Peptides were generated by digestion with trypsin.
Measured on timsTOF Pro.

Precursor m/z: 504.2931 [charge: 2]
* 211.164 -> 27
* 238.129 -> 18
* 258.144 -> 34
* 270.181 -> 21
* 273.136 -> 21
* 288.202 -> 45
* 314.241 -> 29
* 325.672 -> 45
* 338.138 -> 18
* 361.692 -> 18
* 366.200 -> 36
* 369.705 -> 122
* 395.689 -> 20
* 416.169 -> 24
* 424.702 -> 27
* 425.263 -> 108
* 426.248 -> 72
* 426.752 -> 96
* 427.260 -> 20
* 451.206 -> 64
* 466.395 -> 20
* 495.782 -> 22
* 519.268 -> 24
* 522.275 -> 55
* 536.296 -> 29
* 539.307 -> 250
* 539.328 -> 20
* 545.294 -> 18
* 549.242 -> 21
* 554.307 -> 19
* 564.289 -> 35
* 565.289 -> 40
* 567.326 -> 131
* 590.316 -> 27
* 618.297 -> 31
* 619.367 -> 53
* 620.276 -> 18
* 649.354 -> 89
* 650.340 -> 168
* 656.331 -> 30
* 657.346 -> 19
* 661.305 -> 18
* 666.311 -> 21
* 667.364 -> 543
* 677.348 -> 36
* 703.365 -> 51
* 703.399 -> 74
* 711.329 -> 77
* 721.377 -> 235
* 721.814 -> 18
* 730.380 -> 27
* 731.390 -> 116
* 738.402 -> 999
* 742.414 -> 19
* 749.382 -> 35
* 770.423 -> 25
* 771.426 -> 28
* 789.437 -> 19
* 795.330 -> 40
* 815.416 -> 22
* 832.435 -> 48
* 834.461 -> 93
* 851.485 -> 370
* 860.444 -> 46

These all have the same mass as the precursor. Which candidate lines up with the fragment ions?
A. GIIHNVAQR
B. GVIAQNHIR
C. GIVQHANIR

Choice B, GVIAQNHIR.

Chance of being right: 99%
Explained peaks: 288.202: y2, 425.263: y3, 539.307: y4, 667.364: y5, 738.402: y6, 369.705: y6^2+, 851.485: y7, 426.248: y7^2+, 270.181: b3, 522.275: y4-NH3, 650.340: y5-NH3, 325.672: y5-NH3^2+, 721.377: y6-NH3, 834.461: y7-NH3, 495.782: precursor-NH3^2+, 451.206: int AQNH